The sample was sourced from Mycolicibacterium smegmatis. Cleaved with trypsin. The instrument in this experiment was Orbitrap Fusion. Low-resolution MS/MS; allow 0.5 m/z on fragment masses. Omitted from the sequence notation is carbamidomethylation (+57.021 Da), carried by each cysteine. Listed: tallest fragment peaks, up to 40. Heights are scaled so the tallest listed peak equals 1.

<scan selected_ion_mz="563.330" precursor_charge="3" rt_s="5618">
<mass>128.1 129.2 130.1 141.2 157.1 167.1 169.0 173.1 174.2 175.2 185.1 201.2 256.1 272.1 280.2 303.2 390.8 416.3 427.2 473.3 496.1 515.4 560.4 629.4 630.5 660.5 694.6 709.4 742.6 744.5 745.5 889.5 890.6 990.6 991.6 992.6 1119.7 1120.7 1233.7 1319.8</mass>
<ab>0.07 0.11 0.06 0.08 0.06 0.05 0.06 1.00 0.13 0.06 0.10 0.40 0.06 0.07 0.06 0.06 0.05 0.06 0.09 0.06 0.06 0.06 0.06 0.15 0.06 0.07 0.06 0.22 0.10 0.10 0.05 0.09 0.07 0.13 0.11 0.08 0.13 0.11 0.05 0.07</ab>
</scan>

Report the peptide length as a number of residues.
It has 15 residues.

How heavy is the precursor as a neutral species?
1686.968 Da [(m/z − 1.00728) × 3].

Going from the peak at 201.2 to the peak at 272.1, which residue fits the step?
Subtraction gives 70.9, which matches the residue mass of alanine (A) (71.0).

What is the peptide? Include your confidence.
TVAPSLETFLNVIRK (99%)

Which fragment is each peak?
303.2 is y2+, 416.3 is y3+, 515.4 is y4+, 629.4 is y5+, 742.6 is y6+, 889.5 is y7+, 990.6 is y8+, 496.1 is y8++, 1119.7 is y9+, 560.4 is y9++, 1319.8 is y11+, 660.5 is y11++, 744.5 is y13++, 201.2 is b2+, 272.1 is b3+, 185.1 is b4++, 129.2 is y1-H2O+, 173.1 is a2+, 630.5 is y5+ M+1

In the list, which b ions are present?
b2, b3 and b4.

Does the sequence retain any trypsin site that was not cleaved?
The number of missed sites is 1: after R14.